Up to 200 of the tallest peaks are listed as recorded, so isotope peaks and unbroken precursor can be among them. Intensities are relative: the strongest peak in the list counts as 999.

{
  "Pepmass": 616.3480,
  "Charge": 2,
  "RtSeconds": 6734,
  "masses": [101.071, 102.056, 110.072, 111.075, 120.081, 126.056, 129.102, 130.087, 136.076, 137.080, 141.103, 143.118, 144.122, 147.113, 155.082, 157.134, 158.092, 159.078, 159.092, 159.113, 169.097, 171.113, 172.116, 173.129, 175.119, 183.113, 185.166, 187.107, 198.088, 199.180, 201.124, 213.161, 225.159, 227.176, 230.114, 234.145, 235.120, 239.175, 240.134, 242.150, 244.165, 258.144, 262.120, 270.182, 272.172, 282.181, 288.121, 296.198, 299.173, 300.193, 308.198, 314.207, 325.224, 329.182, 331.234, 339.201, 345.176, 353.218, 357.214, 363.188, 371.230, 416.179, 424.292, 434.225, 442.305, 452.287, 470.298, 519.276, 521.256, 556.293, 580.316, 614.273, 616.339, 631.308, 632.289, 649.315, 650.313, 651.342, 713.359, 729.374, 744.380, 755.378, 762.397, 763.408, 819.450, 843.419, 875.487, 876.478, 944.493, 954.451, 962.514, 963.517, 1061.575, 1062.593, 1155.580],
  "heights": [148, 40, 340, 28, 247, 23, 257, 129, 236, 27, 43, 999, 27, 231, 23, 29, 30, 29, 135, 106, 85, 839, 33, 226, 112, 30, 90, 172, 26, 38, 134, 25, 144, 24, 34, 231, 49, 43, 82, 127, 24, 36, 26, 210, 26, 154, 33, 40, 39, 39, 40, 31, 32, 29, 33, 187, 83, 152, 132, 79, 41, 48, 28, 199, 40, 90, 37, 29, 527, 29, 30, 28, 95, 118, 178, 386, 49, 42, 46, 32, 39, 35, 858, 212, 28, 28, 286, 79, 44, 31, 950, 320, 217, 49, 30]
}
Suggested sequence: GIVSLLQSAESK
Confidence: near certain
Modifications: none | Elemental formula: C53H94N14O19 | Matched intensity: 76% | Cleavages seen: 10 of 11 | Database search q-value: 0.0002 | Precursor neutral mass: 1230.681 Da | Residues the ladder does not order: G1-I2
Fragment assignments: 147.113 y_1+, 234.145 y_2+, 363.188 y_3+, 434.225 y_4+, 521.256 y_5+, 649.315 y_6+, 762.397 y_7+, 875.487 y_8+, 962.514 y_9+, 1061.575 y_10+, 171.113 b_2+, 270.182 b_3+, 357.214 b_4+, 470.298 b_5+, 129.102 y_1-H2O+, 130.087 y_1-NH3+, 345.176 y_3-H2O+, 631.308 y_6-H2O+, 632.289 y_6-NH3+, 744.380 y_7-H2O+, 339.201 b_4-H2O+, 452.287 b_5-H2O+, 143.118 a_2+, 442.305 a_5+, 159.078 internal SA, 159.113 internal VS-CO, 169.097 internal VS-H2O, 173.129 internal SL-CO, 183.113 internal SL-H2O, 185.166 internal IV-CO, 187.107 internal VS, 199.180 internal LL-CO, 201.124 internal SL, 213.161 internal IV, 227.176 internal LL, 242.150 internal LQ, 282.181 internal IVS-H2O, 288.121 internal SAE, 296.198 internal SLL-H2O, 300.193 internal IVS, 314.207 internal SLL, 329.182 internal LQS, 416.179 internal QSAE, 101.071 Imm-Q, 102.056 Imm-E, 144.122 a_2+ iso1, 172.116 b_2+ iso1, 650.313 y_6+ iso1, 963.517 y_9+ iso1

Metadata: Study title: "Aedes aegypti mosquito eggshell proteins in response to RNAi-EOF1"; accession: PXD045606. Material from Aedes aegypti aegypti was analysed. Eggshells enriched by Dounce homogenization and filtration, extracted in 6 M guanidine HCl, ethanol precipitated, run 1 cm into SDS-PAGE gel, in-gel trypsin/LysC digestion, Q Exactive Plus nanoESI LC-MS/MS. Proteolysis: trypsin. Spectra were acquired on Q Exactive Plus.